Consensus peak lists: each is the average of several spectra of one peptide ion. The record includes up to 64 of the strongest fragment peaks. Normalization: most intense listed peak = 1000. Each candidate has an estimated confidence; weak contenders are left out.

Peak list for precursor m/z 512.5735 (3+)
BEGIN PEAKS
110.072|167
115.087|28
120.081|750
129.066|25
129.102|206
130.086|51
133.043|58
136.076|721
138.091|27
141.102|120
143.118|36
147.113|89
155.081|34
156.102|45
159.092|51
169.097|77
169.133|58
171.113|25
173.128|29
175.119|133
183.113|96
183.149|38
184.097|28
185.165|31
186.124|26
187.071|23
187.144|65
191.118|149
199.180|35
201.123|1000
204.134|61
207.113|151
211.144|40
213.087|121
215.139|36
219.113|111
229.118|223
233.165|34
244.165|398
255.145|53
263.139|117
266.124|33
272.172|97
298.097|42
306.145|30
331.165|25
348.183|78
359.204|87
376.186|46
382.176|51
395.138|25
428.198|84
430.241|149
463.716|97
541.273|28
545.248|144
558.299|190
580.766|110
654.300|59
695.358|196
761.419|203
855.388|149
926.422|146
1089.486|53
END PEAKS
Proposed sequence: DLFAYAC[+57.0215]HQASPR (0.99)
Chemical formula: C67H98N20O20S; Monoisotopic mass: 1534.6987 Da; Explained intensity: 70%; Backbone bonds with an ion: 11 of 12; Protein match: HTH-type transcriptional regulatory protein TyrR (tyrR, P07604); Taxon: Escherichia coli; Order not fixed by the main ion series: D1-L2
Ions assigned: 175.12: y1 | 272.17: y2 | 359.20: y3 | 430.24: y4 | 558.30: y5 | 695.36: y6 | 348.18: y6^2 | 855.39: y7 | 428.20: y7^2 | 926.42: y8 | 463.72: y8^2 | 1089.49: y9 | 545.25: y9^2 | 580.77: y10^2 | 654.30: y11^2 | 229.12: b2 | 376.19: b3 | 255.15: y2-NH3 | 207.11: y4-NH3^2 | 541.27: y5-NH3 | 201.12: a2 | 191.12: FA-CO internal | 219.11: FA internal | 266.12: HQ internal | 298.10: C[+57.0215]H internal | 306.15: AYA internal | 382.18: FAY internal | 395.14: YAC[+57.0215] internal | 110.07: imm H | 120.08: imm F | 133.04: imm C(cam) | 136.08: imm Y

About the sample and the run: The biological source of the sample is Escherichia coli. MS2 fragmentation method: HCD.